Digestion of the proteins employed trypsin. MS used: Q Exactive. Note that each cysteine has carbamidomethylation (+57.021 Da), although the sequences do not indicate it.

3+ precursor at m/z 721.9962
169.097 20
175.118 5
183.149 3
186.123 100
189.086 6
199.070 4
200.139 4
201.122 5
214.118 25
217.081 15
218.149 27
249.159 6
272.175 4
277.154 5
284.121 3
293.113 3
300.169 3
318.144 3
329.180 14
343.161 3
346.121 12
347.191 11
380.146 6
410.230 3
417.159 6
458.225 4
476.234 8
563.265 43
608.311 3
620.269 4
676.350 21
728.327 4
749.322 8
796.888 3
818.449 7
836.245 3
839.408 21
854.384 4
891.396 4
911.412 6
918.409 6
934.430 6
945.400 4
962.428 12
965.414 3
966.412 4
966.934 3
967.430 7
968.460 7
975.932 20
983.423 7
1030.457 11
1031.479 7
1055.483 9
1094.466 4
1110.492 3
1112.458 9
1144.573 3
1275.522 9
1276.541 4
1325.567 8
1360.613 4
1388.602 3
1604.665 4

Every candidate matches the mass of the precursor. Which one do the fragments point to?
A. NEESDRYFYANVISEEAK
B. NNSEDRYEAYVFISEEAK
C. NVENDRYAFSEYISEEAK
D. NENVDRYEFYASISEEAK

Pick C, NVENDRYAFSEYISEEAK. Match counts for b and y ions: 6 for A, 6 for B, 18 for C and 10 for D.

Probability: 0.99
Fragment matches: 218.149 is y2, 347.191 is y3, 476.234 is y4, 563.265 is y5, 676.350 is y6, 839.408 is y7, 968.460 is y8, 1055.483 is y9, 796.888 is y13++, 854.384 is y14++, 911.412 is y15++, 975.932 is y16++, 214.118 is b2, 343.161 is b3, 728.327 is b6, 891.396 is b7, 962.428 is b8, 1325.567 is b11, 200.139 is y2-H2O, 201.122 is y2-NH3, 329.180 is y3-H2O, 458.225 is y4-H2O, 966.934 is y16-H2O++, 967.430 is y16-NH3++, 945.400 is b8-NH3, 965.414 is b16-NH3++, 186.123 is a2, 934.430 is a8, 189.086 is int SE-CO, 199.070 is int SE-H2O, 217.081 is int SE, 249.159 is int YI-CO, 277.154 is int YI, 293.113 is int EY, 346.121 is int SEE, 380.146 is int SEY, 417.159 is int SEEA